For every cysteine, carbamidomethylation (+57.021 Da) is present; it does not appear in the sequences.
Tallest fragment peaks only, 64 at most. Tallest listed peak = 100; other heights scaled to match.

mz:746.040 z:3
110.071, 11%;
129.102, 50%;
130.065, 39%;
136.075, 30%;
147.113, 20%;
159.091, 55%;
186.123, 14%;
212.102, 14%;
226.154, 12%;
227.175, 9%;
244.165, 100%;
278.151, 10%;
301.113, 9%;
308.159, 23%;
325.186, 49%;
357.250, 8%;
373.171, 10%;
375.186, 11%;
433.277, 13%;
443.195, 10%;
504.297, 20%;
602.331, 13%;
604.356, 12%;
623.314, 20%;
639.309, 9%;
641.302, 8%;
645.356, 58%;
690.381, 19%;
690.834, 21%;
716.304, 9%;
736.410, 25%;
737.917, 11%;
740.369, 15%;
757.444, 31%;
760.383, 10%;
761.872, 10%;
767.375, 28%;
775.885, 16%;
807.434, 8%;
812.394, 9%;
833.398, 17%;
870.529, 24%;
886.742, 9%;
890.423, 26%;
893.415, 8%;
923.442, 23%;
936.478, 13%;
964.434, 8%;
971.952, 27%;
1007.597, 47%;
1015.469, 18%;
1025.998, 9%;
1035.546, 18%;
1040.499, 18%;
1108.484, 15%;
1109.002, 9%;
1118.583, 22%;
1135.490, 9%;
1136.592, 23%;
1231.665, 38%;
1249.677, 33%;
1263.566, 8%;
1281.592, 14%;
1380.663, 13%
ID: GKAENITPFTHGSAAFTDIMK
P(correct): 90%
Could also be: -
Formula: C99H154N26O31S; Calculated mass: 2235.0994 Da; Explained intensity: 15%; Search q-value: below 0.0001; Precursor neutral mass: 2235.098 Da; Stretches of unproven order: G1-K2, A3-I6, P8-H11, G12-D18
Assignments: 147.113: y(1); 278.151: y(2); 1040.499: y(10); 761.872: y(14)^2; 812.394: y(15)^2; 1025.998: y(19)^2; 186.123: b(2); 923.442: b(18)^2; 129.102: y(1)-H2O; 740.369: parent-NH3^3; 110.071: imm(H)
Looks chimeric with: IGDSIHIAEVTLPK [z=2] - 244.165: y(2); 357.250: y(3); 373.171: b(4); 623.314: b(6); 757.444: y(7); 807.434: b(8); 870.529: y(8); 936.478: b(9); 1035.546: b(10); 1136.592: b(11); 1249.677: b(12)

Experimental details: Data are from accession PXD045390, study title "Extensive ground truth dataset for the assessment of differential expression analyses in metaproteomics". FASP (pure cultures, matrix 1) or S-Trap (matrices 2, 3) lysis and tryptic digestion, C18 desalting; peptides mixed at defined ratios; 1 µg on 75 cm C18 nanoLC, 140 min gradient, Orbitrap Exploris 480 DDA top15. Proteins were proteolysed with trypsin. The instrument in this experiment was Orbitrap Exploris 480; ions were fragmented by HCD.